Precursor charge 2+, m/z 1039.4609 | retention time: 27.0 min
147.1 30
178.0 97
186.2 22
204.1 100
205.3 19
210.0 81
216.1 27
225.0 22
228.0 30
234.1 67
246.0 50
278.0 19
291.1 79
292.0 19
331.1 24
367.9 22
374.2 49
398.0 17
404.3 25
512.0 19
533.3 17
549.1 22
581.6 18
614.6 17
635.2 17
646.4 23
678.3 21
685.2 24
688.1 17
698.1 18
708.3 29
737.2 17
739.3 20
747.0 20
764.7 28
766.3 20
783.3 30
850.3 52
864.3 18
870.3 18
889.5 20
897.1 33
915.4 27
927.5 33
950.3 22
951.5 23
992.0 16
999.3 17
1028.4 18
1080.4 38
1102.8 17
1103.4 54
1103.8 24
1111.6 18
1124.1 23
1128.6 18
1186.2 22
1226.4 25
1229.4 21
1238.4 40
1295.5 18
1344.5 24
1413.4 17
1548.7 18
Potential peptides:
- [+57.0215]-TSQLTDHSEETNSDELSK	55%
- TSQLTDHSEETNSDELSK[+57.0215]	15%
The peaks do not settle the modification site.
Neutral mass: 2076.907 Da
Identified fragments under the best match:
| m/z | ion |
|---|---|
| 147.1 | y(1) |
| 216.1 | y(2)-H2O |
| 228.0 | b(2)-H2O |
| 234.1 | y(2) |
| 246.0 | b(2) |
| 374.2 | b(3) |
| 512.0 | y(9)++ |
| 678.3 | y(6) |
| 927.5 | b(8) |
| 951.5 | y(17)-H2O++ |
| 1238.4 | y(11) |

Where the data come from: Enzymatic digestion was performed using trypsin. Ions fragmented via HCD. The fragment scans are low resolution (about ±0.5 m/z).